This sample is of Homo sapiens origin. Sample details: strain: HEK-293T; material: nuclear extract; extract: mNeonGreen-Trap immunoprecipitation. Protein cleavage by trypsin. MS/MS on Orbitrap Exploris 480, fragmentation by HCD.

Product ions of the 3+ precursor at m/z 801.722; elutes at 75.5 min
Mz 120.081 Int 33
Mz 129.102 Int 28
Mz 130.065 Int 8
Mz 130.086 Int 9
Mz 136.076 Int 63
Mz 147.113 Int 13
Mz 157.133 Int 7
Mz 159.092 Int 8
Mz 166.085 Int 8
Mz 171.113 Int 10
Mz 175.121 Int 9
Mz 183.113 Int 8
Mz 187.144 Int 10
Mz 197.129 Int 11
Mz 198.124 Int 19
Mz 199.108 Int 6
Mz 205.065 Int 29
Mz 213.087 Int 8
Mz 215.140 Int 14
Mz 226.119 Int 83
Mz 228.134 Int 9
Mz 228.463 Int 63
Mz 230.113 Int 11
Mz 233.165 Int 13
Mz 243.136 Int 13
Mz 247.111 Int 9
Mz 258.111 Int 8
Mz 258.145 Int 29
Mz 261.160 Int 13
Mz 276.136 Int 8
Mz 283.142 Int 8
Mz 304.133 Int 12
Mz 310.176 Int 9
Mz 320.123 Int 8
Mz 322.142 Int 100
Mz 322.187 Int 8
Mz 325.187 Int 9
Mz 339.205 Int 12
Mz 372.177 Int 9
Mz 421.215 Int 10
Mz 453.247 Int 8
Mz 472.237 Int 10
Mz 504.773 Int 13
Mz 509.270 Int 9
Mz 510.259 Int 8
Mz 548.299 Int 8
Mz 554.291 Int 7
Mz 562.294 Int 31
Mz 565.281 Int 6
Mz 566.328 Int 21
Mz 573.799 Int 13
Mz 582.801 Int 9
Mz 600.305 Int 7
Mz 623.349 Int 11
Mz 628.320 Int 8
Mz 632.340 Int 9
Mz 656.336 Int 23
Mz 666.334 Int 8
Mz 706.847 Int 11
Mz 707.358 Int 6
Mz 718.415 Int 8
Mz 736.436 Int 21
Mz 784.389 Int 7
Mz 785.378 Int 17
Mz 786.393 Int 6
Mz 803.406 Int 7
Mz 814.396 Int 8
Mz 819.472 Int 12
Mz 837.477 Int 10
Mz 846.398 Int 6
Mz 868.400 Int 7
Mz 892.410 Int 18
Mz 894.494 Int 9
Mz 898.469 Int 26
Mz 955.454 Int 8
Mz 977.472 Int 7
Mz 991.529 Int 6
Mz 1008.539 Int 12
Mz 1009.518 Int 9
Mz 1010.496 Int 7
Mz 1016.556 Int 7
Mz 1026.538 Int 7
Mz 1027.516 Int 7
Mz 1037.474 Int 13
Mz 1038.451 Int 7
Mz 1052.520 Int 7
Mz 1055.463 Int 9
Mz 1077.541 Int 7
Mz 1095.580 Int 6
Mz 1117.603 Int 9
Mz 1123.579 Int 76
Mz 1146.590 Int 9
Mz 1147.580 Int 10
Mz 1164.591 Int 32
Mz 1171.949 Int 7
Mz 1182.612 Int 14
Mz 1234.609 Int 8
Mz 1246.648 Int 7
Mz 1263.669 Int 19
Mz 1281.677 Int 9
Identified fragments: 120.081: F immonium | 129.102: y1-H2O | 130.086: y1-NH3 | 136.076: Y immonium | 147.113: y1 | 187.144: a2 | 197.129: b2-H2O | 215.140: b2 | 310.176: y2 | 320.123: internal FGD | 325.187: b3-H2O | 339.205: internal PQL | 421.215: y3-NH3 | 472.237: b4 | 509.270: y4 | 562.294: y9^2 | 656.336: y5 | 666.334: y11-NH3^2 | 785.378: y6 | 892.410: b8 | 898.469: y7 | 1009.518: y8-NH3 | 1026.538: y8 | 1037.474: b9-H2O | 1038.451: b9-NH3 | 1055.463: b9 | 1123.579: y9 | 1234.609: y10-NH3
Candidate sequences:
* ITQETFGDYPQPQLEFAQYK | secure
PTMs: none; Molecular formula: C111H159N25O35; Calculated monoisotopic mass: 2402.1430 Da; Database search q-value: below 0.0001; Protein match: Centromere protein N (CENPN, Q96H22); Species: Homo sapiens; Precursor neutral mass: 2402.144 Da